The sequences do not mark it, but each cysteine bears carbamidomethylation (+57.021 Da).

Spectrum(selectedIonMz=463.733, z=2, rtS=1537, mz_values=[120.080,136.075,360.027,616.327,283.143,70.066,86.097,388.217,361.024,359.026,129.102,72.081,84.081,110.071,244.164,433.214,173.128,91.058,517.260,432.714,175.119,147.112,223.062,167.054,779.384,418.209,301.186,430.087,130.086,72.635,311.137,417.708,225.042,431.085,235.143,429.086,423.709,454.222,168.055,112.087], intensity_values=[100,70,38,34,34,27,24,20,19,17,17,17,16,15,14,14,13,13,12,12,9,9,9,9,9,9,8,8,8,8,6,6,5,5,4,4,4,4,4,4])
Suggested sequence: FYVESGPK, secure
Intensity explained: 61%; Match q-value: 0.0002; Protein's organism: Nitrospira moscoviensis; Measured neutral mass: 925.451 Da
Peak labels: 70.066 -> immonium P | 72.081 -> immonium V | 84.081 -> immonium K-NH3 | 120.080 -> immonium F | 129.102 -> y1-H2O | 130.086 -> y1-NH3 | 136.075 -> immonium Y | 147.112 -> y1 | 244.164 -> y2 | 283.143 -> a2 | 301.186 -> y3 | 311.137 -> b2 | 388.217 -> y4 | 517.260 -> y5 | 616.327 -> y6 | 779.384 -> y7

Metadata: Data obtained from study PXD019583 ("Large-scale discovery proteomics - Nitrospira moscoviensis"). Organism: Nitrospira moscoviensis. The sample: run type: fraction series; strain: M-1; genome: NZ_CP011801.1; material: cells; medium: NOB mineral salts medium with nitrite; setting: membrane bioreactor, steady state; extract: soluble protein fraction, high pH reversed-phase fractionated; fraction: high pH fraction 3. Digestion: trypsin. Analysis was carried out on Q Exactive.